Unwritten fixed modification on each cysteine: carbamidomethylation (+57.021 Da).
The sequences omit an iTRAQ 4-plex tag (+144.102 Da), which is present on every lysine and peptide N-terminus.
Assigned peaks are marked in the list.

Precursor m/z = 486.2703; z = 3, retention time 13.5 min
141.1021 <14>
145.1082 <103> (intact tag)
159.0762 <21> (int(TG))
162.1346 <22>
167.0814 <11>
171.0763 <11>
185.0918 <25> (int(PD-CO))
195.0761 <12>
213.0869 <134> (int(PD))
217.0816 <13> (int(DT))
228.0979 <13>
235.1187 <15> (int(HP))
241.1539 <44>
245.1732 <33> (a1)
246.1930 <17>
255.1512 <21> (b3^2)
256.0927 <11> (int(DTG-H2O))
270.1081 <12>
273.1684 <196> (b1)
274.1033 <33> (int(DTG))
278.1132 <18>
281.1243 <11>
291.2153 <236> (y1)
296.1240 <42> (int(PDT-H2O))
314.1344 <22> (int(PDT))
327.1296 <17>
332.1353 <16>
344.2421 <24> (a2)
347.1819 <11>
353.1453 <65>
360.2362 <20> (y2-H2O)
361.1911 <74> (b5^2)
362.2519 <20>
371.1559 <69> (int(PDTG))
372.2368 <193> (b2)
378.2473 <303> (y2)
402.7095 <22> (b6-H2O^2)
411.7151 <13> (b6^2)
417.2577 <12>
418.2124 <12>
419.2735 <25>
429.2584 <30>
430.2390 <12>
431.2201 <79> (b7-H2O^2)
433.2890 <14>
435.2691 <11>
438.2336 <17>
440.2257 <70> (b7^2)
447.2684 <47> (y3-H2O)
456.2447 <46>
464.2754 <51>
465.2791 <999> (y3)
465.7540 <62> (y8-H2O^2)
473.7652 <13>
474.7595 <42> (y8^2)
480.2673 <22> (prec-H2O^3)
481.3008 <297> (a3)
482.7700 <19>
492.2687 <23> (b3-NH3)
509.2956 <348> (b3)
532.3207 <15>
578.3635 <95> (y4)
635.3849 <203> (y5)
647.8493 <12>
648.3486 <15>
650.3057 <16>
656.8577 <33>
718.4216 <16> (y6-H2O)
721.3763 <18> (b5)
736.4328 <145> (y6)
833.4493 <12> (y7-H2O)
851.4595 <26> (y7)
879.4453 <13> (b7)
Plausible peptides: {"QVHPDTGISSK": "very high"}
PTMs: only the fixed ones; Molecular formula: C57[13C]6H105N17[15N]2O20; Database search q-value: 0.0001; Precursor neutral mass: 1455.789 Da; Stretches of unproven order: none

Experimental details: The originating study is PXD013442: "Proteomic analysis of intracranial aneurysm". Sample source (organism): Homo sapiens. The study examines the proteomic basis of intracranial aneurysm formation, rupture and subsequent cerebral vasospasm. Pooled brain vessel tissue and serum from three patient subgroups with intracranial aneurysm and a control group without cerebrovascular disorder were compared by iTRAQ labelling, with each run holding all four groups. Recorded for this sample: material: brain vessel tissue; groups in itraq mix: control and three intracranial aneurysm subgroups (pooled). enzyme=trypsin. Fragment spectra were generated by HCD and measured on LTQ Orbitrap.